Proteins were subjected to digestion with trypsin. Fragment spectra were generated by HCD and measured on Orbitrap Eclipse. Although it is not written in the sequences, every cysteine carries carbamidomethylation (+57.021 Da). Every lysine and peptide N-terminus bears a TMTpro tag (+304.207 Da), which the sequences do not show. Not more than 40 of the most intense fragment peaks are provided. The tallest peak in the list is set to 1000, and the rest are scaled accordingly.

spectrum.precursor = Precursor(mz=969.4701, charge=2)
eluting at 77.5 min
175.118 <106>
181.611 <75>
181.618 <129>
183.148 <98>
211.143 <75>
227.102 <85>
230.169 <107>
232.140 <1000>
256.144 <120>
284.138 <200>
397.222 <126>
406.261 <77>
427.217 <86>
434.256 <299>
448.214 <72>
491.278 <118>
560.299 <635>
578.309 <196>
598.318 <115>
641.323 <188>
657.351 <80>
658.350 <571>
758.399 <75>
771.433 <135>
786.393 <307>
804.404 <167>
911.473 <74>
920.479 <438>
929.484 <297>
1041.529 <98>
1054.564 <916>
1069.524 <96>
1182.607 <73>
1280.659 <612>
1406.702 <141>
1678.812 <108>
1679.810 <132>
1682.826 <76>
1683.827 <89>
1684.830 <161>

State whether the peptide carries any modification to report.
Yes, record phosphorylation on S3.

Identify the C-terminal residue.
Arginine, symbol R.

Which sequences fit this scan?
  EGS[Phospho]PEPWLPLTDGR: 0.99

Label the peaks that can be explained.
175.118 -> y1; 183.148 -> internal LP-CO; 211.143 -> internal LP; 227.102 -> internal PE; 232.140 -> y2; 256.144 -> internal PW-CO; 284.138 -> internal PW; 397.222 -> internal PWL; 406.261 -> a1; 427.217 -> internal PLTD; 434.256 -> b1; 448.214 -> y4; 491.278 -> b2; 560.299 -> b3-H3PO4; 641.323 -> y6-NH3; 657.351 -> b4-H3PO4; 658.350 -> y6; 771.433 -> y7; 786.393 -> b5-H3PO4; 920.479 -> precursor-H3PO4++; 1054.564 -> y9; 1069.524 -> b7-H3PO4; 1182.607 -> b8-H3PO4; 1280.659 -> y11; 1406.702 -> y13-H3PO4

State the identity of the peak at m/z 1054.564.
m/z: 1054.564 | Ion: y9 | Description: the last 9 residues (PWLPLTDGR), charge 1+